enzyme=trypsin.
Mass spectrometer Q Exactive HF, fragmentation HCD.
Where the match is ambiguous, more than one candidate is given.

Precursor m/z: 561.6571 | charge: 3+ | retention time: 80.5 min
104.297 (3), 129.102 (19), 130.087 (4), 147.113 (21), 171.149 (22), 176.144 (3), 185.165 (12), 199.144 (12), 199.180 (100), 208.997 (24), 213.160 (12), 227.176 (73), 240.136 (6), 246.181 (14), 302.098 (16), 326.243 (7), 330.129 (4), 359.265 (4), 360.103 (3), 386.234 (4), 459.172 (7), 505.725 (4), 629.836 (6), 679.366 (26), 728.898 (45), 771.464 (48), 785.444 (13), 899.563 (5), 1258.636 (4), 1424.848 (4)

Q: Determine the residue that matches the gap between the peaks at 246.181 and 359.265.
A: Gap of 113.084 observed, consistent with residue mass 113.084 for leucine or isoleucine (L/I).

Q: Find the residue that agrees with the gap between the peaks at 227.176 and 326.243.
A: Measured gap 99.067 versus residue mass 99.068: a match to valine (V).

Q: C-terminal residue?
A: Lysine, K.

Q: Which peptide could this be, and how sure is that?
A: ILVVDDEKPISDIVK
Probability: 0.99

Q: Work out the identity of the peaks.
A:
- 147.113: y1
- 246.181: y2
- 359.265: y3
- 771.464: y7
- 386.234: y7^2
- 899.563: y8
- 1258.636: y11
- 629.836: y11^2
- 679.366: y12^2
- 728.898: y13^2
- 785.444: y14^2
- 227.176: b2
- 326.243: b3
- 129.102: y1-H2O
- 130.087: y1-NH3
- 199.180: a2
- 171.149: VV-CO internal
- 185.165: LV-CO internal
- 199.144: VV internal
- 213.160: LV internal
- 330.129: VDD internal
- 360.103: DDE internal
- 459.172: VDDE internal